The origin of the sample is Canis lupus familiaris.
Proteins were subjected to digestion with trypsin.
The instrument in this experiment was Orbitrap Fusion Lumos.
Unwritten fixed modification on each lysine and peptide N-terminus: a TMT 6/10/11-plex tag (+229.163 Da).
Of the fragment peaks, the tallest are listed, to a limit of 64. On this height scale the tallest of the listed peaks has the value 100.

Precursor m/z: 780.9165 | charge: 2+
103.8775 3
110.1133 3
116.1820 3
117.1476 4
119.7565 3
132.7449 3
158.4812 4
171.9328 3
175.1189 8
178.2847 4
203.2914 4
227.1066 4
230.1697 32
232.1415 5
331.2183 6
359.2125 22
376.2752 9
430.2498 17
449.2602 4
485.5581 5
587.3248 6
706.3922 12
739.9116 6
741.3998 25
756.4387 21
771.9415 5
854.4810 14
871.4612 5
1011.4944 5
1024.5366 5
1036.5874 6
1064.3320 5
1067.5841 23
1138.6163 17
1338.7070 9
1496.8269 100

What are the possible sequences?
1. EAPVDLLSQM[+15.9949]GR 99%

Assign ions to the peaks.
intact tag: 230.17
b5: 741.40
y10-CH4SO: 1067.58
b1: 359.21
y7-CH4SO: 756.44
b2: 430.25
y11-CH4SO: 1138.62
b6: 854.48
y1: 175.12
a1: 331.22
b8-H2O: 1036.59
y2: 232.14
y8-CH4SO: 871.46

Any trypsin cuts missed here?
Zero missed sites.

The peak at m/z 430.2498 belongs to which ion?
Peak at m/z 430.2498, assigned b2: the first 2 residues (EA), charge 1+.

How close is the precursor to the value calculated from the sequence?
Referenced to the computed m/z of 780.9163, the error is +0.3 ppm.

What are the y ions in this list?
y1 and y2.